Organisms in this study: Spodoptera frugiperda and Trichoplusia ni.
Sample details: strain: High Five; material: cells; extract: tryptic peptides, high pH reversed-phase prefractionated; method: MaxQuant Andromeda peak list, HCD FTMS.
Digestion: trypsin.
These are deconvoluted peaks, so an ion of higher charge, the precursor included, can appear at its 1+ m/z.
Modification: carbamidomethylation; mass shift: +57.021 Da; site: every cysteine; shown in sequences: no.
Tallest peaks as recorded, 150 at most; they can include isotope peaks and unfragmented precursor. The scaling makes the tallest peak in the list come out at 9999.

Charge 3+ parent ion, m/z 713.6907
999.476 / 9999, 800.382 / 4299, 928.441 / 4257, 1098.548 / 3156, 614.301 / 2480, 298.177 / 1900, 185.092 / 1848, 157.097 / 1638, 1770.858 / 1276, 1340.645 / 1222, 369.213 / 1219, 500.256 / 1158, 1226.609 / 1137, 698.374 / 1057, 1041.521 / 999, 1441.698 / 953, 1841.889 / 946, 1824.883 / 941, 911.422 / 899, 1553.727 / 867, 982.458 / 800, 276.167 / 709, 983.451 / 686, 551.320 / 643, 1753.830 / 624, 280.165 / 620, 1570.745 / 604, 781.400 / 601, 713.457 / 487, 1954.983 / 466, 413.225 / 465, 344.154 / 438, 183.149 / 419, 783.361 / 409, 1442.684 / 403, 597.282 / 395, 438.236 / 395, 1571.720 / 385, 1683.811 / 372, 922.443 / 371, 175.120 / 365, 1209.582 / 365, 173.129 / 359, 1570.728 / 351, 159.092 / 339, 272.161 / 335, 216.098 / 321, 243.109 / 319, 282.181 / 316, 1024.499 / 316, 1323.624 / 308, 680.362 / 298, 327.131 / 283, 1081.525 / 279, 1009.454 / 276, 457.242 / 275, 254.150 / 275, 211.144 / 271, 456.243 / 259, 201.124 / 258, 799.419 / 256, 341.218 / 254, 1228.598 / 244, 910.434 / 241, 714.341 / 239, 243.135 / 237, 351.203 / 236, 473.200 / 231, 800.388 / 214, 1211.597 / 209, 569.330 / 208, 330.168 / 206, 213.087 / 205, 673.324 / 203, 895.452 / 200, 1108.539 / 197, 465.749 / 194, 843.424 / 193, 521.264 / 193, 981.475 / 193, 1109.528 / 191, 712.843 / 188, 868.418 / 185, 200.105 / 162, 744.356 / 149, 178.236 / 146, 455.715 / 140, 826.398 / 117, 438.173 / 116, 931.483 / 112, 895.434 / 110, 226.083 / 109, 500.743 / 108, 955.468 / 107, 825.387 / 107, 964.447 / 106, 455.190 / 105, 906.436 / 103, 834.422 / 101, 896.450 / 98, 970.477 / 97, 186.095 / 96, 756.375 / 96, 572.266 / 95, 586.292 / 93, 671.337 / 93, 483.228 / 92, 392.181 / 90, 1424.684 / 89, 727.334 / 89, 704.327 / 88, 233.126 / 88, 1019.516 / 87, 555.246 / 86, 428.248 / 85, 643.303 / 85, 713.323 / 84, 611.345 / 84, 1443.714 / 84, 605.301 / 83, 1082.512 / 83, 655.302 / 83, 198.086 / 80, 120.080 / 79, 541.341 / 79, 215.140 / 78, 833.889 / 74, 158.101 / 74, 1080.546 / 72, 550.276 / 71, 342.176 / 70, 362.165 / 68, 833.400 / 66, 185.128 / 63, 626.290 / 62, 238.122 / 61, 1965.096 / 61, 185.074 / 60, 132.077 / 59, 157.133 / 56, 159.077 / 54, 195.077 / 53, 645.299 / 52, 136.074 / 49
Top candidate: SPLASIETNQVAQWNSHTR
Estimated probability: 99%
Alternative assignments: none close
Error: -0.1 ppm
Explained intensity: 84%
Backbone bonds with an ion: 17 of 18
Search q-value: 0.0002
Protein: Large ribosomal subunit protein uL3m (LOC113493294, A0A7E5VFE7)
Observed mass: 2138.050 Da
Stretches of unproven order: S1-P2
Assigned peaks: y8 at 999.476 | y6 at 800.382 | y7 at 928.441 | y9 at 1098.548 | y5 at 614.301 | b3 at 298.177 | b2 at 185.092 | a2 at 157.097 | y15 at 1770.858 | y11 at 1340.645 | b4 at 369.213 | y4 at 500.256 | y10 at 1226.609 | b7 at 698.374 | b10 at 1041.521 | y12 at 1441.698 | y16 at 1841.889 | y16-NH3 at 1824.883 | y7-NH3 at 911.422 | y13-NH3 at 1553.727 | y8-NH3 at 982.458 | y2 at 276.167 | b6-H2O at 551.320 | y15-NH3 at 1753.830 | b3-H2O at 280.165 | y17 at 1954.983 | y3 at 413.225 | internal PL-CO at 183.149 | y6-NH3 at 783.361 | y5-NH3 at 597.282 | b5-H2O at 438.236 | y13 isotope at 1571.720 | y14 at 1683.811 | y1 at 175.120 | y10-NH3 at 1209.582 | internal SI-CO at 173.129 | y13 at 1570.728 | immonium W at 159.092 | internal LAS at 272.161 | internal TN at 216.098 | internal NQ at 243.109 | internal PLA at 282.181 | b10-NH3 at 1024.499 | y11-NH3 at 1323.624 | b7-H2O at 680.362 | y9-NH3 at 1081.525 | internal LAS-H2O at 254.150 | internal PL at 211.144 | b5 at 456.243 | internal SI at 201.124 | b8 at 799.419 | a4 at 341.218 | y7-H2O at 910.434 | internal IE at 243.135 | b4-H2O at 351.203 | internal ETNQ at 473.200 | b6 at 569.330 | internal SIE at 330.168 | b9-H2O at 895.452 | y8-H2O at 981.475 | internal AQ at 200.105 | y7-H2O^2 at 455.715 | b9-H2O isotope at 896.450 | b2 isotope at 186.095 | y4-NH3 at 483.228 | y6-NH3^2 at 392.181 | a5 at 428.248 | internal TN-H2O at 198.086 | internal IE-CO at 215.140 | a2 isotope at 158.101 | y9-H2O at 1080.546 | internal NQV at 342.176 | y14-H2O^2 at 833.400 | internal LA at 185.128 | internal LA-CO at 157.133 | internal AS at 159.077